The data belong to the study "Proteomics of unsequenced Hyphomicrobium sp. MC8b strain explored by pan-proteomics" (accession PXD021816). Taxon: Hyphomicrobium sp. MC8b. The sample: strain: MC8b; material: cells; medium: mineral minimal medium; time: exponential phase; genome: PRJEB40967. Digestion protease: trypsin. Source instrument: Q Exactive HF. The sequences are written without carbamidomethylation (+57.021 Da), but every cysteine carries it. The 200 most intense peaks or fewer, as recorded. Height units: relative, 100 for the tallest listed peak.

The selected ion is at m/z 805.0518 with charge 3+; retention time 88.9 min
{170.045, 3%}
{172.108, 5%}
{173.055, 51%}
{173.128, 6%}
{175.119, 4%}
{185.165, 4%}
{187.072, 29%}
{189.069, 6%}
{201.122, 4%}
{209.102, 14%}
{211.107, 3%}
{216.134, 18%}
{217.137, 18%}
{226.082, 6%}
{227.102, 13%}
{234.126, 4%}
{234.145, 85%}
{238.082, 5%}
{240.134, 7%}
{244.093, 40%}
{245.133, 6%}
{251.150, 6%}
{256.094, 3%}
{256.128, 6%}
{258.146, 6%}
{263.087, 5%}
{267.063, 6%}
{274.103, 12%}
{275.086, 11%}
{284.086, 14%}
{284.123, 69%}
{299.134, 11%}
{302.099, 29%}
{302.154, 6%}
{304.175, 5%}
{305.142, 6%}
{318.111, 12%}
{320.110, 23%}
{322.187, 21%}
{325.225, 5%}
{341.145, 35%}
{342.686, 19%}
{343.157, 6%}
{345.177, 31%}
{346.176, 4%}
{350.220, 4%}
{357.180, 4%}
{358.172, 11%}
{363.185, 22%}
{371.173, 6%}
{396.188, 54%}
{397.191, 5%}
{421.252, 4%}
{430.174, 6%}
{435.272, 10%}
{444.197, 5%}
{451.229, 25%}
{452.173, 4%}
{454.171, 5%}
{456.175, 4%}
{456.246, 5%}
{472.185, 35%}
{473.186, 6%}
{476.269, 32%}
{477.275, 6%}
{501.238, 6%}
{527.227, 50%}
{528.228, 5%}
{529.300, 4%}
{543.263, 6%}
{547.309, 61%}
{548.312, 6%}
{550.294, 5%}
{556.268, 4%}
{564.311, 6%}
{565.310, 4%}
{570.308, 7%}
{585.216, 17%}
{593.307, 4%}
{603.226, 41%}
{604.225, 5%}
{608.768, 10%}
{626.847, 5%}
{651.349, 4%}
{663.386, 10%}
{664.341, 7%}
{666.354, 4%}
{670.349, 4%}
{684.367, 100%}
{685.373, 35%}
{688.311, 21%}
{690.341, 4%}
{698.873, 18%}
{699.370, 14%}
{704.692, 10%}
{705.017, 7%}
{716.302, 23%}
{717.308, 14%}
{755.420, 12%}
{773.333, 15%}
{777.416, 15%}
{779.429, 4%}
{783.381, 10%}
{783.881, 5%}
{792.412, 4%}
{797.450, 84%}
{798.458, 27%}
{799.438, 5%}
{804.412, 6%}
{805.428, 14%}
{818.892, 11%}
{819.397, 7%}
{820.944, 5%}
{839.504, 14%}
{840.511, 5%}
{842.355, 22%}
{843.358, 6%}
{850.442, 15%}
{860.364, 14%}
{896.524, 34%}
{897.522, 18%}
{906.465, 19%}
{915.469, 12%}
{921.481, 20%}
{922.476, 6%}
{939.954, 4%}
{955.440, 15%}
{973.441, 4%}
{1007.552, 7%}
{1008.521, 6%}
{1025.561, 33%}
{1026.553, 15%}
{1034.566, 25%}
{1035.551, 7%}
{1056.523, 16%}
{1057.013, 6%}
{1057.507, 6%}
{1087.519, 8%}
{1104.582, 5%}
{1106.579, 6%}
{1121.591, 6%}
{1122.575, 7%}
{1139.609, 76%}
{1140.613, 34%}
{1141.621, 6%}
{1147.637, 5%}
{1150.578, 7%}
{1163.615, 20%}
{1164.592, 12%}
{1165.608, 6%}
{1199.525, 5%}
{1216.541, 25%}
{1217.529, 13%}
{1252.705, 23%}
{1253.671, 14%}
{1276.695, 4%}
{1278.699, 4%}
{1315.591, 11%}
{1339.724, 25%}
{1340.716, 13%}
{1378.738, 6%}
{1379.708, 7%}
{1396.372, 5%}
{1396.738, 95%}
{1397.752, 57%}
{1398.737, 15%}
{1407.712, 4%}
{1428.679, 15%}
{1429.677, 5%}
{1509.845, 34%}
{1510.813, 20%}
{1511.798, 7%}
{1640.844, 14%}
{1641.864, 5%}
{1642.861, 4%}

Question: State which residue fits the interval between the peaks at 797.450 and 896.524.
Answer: That is a gap of 99.074, so it matches valine (V) (residue mass 99.068).

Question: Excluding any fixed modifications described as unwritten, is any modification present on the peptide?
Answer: No, there is none to report.

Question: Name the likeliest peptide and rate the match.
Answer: DGEPGEGMMLGSINEVLHALESK [firm, 99%]

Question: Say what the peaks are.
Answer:
* 684.37 = y6
* 1396.74 = y13
* 234.15 = y2
* 797.45 = y7
* 1139.61 = y10
* 284.12 = internal GEP
* 547.31 = y5
* 1397.75 = y13 iso1
* 173.06 = b2
* 603.23 = internal PGEGMM
* 244.09 = internal NE
* 685.37 = y6 iso1
* 472.19 = internal PGEGM
* 341.15 = internal GEPG
* 1509.85 = y14
* 1140.61 = y10 iso1
* 896.52 = y8
* 1025.56 = y9
* 476.27 = y4
* 345.18 = y3-H2O
* 302.10 = b3
* 187.07 = internal GE
* 798.46 = y7 iso1
* 1339.72 = y12
* 451.23 = internal HALE
* 1252.71 = y11
* 320.11 = internal GMM
* 363.19 = y3
* 322.19 = internal LHA
* 342.69 = y6++
* 906.47 = y17-NH3++
* 897.52 = y8 iso1
* 216.13 = y2-H2O
* 217.14 = internal ML-CO
* 698.87 = y13++
* 585.22 = b6
* 1056.52 = y20++
* 284.09 = b3-H2O
* 1640.84 = y15
* 699.37 = y13++ iso1
* 209.10 = internal HA
* 1340.72 = y12 iso1
* 227.10 = internal EP
* 274.10 = a3
* 755.42 = y14++
* 318.11 = internal EGM
* 435.27 = internal LHAL
* 1007.55 = y9-H2O
* 1122.58 = y10-NH3
* 1379.71 = y13-NH3
* 570.31 = y10++
* 240.13 = internal LGS-H2O
* 245.13 = internal ML
* 473.19 = internal PGEGM iso1
* 548.31 = y5 iso1
* 226.08 = internal NE-H2O
* 258.15 = internal LGS
* 251.15 = internal LH
* 189.07 = internal GM
* 1121.59 = y10-H2O
* 1008.52 = y9-NH3
* 1141.62 = y10 iso2
* 302.15 = internal MLG
* 173.13 = internal SI-CO
* 477.28 = y4 iso1
* 1378.74 = y13-H2O
* 456.25 = internal INEV
* 604.23 = internal PGEGMM iso1
* 626.85 = y11++
* 263.09 = internal MM
* 820.94 = y15++
* 456.18 = b5
* 666.35 = y6-H2O
* 779.43 = y7-H2O
* 201.12 = internal SI
* 421.25 = internal VLHA
* 529.30 = y5-H2O
* 350.22 = internal VLH

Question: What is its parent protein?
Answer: DNA-directed RNA polymerase subunit beta' (rpoC, A0A1I7ND08, Hyphomicrobium facile), residues 519 to 541.

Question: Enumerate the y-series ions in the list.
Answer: y2, y3, y4, y5, y6, y7, y8, y9, y10, y11, y12, y13, y14, y15 and y20.

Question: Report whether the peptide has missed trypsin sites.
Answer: None.